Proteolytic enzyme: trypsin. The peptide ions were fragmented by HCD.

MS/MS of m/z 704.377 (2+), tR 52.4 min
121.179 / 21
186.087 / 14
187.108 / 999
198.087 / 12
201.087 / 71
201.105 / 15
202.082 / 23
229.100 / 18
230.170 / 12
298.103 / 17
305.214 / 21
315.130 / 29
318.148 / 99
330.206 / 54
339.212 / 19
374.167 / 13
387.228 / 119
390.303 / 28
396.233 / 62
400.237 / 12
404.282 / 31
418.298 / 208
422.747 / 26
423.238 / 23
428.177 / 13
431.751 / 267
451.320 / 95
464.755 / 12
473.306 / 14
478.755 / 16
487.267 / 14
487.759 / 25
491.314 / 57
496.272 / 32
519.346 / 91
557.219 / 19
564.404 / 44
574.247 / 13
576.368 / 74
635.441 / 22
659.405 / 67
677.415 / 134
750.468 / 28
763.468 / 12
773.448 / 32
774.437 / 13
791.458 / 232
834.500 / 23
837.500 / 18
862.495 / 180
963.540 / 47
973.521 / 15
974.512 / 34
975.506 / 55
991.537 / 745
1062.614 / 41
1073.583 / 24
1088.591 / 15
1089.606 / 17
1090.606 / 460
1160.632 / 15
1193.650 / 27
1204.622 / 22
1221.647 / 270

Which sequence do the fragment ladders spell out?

The precursor ion at m/z 704.377 carries charge 2+, so its neutral mass is 1406.739 Da.

b ions read from the N-terminal end; the starting point is a proton (1.007):
b1 418.298: +417.291 = L/I with the terminal +304.21
b2 519.346: +101.048 = T
b3 576.368: +57.022 = G
b4 677.415: +101.047 = T
b5 791.458: +114.043 = N
b6 862.495: +71.037 = A
b7 991.537: +129.042 = E
b8 1090.606: +99.069 = V
b9 1221.647: +131.041 = M
From: last b ion; to: whole peptide (MH+ - H2O); difference: 168.09 = a gap that could be A + P

From these steps alone: [TMTpro]-LTGTNAEVM<168.09>. Any L could be I.

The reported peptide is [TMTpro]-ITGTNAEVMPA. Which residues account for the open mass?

Gap 168.09 -> PA (168.090)
Total: 1406.740 Da calculated, 1406.739 Da from the precursor.

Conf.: almost certain
Fragment annotation: [(187.108, "y2 +PA"), (318.148, "y3 +M"), (418.298, "b1 +[TMTpro]-I"), (519.346, "b2 +T"), (576.368, "b3 +G"), (677.415, "b4 +T"), (791.458, "b5 +N"), (862.495, "b6 +A"), (991.537, "b7 +E"), (1090.606, "b8 +V"), (1221.647, "b9 +M"), (659.405, "b4-H2O"), (773.448, "b5-H2O"), (774.437, "b5-NH3"), (973.521, "b7-H2O"), (974.512, "b7-NH3"), (1073.583, "b8-NH3"), (1204.622, "b9-NH3"), (390.303, "a1"), (763.468, "a5"), (834.500, "a6"), (963.540, "a7"), (1062.614, "a8"), (1193.650, "a9"), (186.087, "internal NA"), (201.087, "internal AE"), (201.105, "internal MP-CO"), (229.100, "internal MP"), (315.130, "internal NAE"), (374.167, "internal TGTN"), (305.214, "intact tag")]